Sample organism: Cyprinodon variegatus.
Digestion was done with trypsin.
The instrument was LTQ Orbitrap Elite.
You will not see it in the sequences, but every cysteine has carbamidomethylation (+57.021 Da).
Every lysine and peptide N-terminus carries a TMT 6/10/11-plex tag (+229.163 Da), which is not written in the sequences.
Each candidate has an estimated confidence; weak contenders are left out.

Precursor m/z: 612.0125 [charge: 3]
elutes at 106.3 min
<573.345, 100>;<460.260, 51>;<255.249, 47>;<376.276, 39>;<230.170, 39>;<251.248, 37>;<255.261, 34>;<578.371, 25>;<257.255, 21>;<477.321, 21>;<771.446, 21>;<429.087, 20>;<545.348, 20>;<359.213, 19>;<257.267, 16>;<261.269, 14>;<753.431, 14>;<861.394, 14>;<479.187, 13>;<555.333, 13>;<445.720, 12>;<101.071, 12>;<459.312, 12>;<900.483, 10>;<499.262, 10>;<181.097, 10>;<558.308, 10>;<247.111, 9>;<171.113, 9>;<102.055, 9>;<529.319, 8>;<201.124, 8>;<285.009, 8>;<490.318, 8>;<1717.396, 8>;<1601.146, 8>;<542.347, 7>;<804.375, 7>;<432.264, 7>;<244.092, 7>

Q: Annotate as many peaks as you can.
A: y1 +K at 376.276 | y2 +T at 477.321 | y3 +T at 578.371 | b1 +E at 359.213 | b2 +T at 460.260 | b3 +L at 573.345 | b5 +PT at 771.446 | b6 +E at 900.483 | y2-H2O at 459.312 | b3-H2O at 555.333 | b5-H2O at 753.431 | a2 at 432.264 | a3 at 545.348 | internal QD at 244.092 | Q immonium at 101.071 | E immonium at 102.055 | intact tag at 230.170

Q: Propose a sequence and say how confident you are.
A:
  ETLPTEQDLTTK (prob. 99%)

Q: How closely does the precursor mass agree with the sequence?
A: The theoretical m/z is 612.0118, which gives an error of +1.1 ppm.

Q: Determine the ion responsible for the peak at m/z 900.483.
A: Assignment for m/z 900.483: b6, i.e. the first 6 residues (ETLPTE), charge 1+.

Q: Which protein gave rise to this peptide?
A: Proteasome subunit alpha type-1 (A0A3Q2D331), residues 172 to 183.

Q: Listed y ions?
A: y1, y2 and y3.